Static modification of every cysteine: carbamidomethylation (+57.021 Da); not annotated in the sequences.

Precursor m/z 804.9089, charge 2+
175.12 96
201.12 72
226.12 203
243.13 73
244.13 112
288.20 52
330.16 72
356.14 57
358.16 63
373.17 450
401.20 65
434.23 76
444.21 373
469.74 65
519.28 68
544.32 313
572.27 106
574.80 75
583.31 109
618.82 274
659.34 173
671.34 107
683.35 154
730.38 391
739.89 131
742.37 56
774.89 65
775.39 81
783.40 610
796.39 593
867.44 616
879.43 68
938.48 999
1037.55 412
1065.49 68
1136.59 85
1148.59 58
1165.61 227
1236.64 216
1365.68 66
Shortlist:
#1 [+43.0058]-SLEAQVAHADQQLR | 99%
Modifications: carbamylation on the N-terminus
Formula: C66H109N23O24
Calculated monoisotopic mass: 1607.8016 Da
Source protein: Nuclear mitotic apparatus protein 1 (NUMA1, Q14980)
Residues: 1682-1695
Taxon: Homo sapiens
Order not shown by the fragments: none
Annotation: 175.12 [y1 +R], 288.20 [y2 +L], 544.32 [y4 +QQ], 659.34 [y5 +D], 730.38 [y6 +A], 867.44 [y7 +H], 434.23 [y7^2], 938.48 [y8 +A], 469.74 [y8^2], 1037.55 [y9 +V], 519.28 [y9^2], 1165.61 [y10 +Q], 583.31 [y10^2], 1236.64 [y11 +A], 618.82 [y11^2], 1365.68 [y12 +E], 683.35 [y12^2], 739.89 [y13^2 +L], 244.13 [b2 +[+43.0058]-SL], 373.17 [b3 +E], 444.21 [b4 +A], 572.27 [b5 +Q], 671.34 [b6 +V], 742.37 [b7 +A], 879.43 [b8 +H], 1065.49 [b10 +AD], 1148.59 [y10-17], 574.80 [y10-17^2], 226.12 [b2-18], 796.39 [p-17^2], 243.13 [int(LE)]

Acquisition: Source species: Homo sapiens. Sample details: run type: fraction series; strain: HEK293; material: cells; fraction: 06. Digested with trypsin. Which fragmentation method? HCD.